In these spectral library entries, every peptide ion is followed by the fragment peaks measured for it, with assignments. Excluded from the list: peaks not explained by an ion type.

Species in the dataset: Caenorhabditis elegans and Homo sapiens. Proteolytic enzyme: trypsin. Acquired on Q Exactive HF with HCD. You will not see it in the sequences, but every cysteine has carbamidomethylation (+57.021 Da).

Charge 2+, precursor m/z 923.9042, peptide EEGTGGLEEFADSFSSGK
129.103	720	y1-H2O
130.086	479	y1-NH3
131.082	261	int GT-CO
147.113	460	y1
159.076	270	int GT
171.113	234	int GL
204.134	466	y2
216.098	335	int GTG
228.135	229	int GGL
231.096	459	a2
241.082	501	b2-H2O
259.091	391	b2
291.166	514	y3
298.103	191	b3-H2O
357.177	255	int GGLE
378.201	964	y4
399.152	295	b4-H2O
456.175	240	b5-H2O
513.194	585	b6-H2O
525.266	344	y5
612.298	760	y6
626.278	276	b7-H2O
727.331	643	y7
798.362	904	y8
945.432	851	y9
1074.471	759	y10
1185.511	235	y11-H2O
1203.512	999	y11
1373.615	295	y13
1430.642	430	y14
1588.711	199	y16
Match confidence: 0.99